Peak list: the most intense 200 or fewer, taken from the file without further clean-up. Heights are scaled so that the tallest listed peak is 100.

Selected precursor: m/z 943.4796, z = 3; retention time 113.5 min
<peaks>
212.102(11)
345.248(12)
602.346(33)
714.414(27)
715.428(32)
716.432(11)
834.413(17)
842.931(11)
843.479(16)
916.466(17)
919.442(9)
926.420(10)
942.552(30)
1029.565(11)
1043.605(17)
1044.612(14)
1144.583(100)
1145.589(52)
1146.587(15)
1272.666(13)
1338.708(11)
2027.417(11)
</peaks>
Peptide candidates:
1. KTGVTNISDLDPNSNNDTVQIQEVVK | strong, 90%
PTMs: none; Theoretical neutral mass: 2827.4199 Da; Precursor error: -1.1 ppm; Protein: Protein SLY1 (SLY1, P22213); Position in protein: 360-385; Organism: Saccharomyces cerevisiae; Precursor neutral mass: 2827.417 Da
Fragment assignments: [(212.102, "int. PN"), (345.248, "y3"), (602.346, "y5"), (714.414, "b7"), (715.428, "y6"), (716.432, "y6 isotope"), (834.413, "y15-NH3++"), (842.931, "y15++"), (843.479, "y7"), (916.466, "b9"), (1029.565, "b10"), (1043.605, "y9"), (1044.612, "y9 isotope"), (1144.583, "b11"), (1145.589, "b11 isotope"), (1146.587, "b11 2nd isotope"), (1272.666, "y11")]

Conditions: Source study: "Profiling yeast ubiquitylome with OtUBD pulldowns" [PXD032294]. Source organism: Saccharomyces cerevisiae. The sample: material: whole cell lysate, affinity pulldown eluate; medium: YPD; time: mid-exponential phase. The digesting enzyme was trypsin. Instrument of acquisition: Q Exactive.